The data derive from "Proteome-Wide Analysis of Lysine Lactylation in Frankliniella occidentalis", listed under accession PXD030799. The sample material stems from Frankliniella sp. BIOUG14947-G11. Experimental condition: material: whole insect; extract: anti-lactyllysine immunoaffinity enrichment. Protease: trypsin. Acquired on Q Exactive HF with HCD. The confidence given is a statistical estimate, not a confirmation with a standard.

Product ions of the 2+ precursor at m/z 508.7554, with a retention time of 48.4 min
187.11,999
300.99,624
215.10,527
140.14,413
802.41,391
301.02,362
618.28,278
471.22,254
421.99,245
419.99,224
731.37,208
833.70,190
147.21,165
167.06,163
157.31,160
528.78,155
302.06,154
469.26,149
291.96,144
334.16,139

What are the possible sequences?
DVAIFHK[Lactyl]D
Reliability: 90%

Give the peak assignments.
a2 = 187.11; b2 = 215.10; y2 = 334.16; AIFH internal = 469.26; y3 = 471.22; y4 = 618.28; y5 = 731.37; y6 = 802.41